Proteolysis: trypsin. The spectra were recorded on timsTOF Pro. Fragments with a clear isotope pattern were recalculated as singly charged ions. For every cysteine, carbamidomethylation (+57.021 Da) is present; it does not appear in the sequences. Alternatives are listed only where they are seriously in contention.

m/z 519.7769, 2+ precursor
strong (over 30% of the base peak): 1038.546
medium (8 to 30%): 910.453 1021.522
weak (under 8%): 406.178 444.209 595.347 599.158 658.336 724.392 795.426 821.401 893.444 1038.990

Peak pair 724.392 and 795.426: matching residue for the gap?
Difference 71.034, in line with alanine (A) (residue mass 71.037).

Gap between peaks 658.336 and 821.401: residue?
A residue mass of 163.063, that of tyrosine (Y), matches the observed gap of 163.065.

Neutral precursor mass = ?
That works out to 1037.539 Da: (m/z − 1.00728) × 2.

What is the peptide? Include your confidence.
KDAEK[+86.0368]YAK (prob. 90%)

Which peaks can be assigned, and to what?
444.209 is b4; 595.347 is y4; 658.336 is b5; 724.392 is y5; 795.426 is y6; 821.401 is b6; 910.453 is y7; 1038.546 is precursor

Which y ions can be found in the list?
y4, y5, y6 and y7.

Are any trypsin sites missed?
Number missed: 1, directly after K1.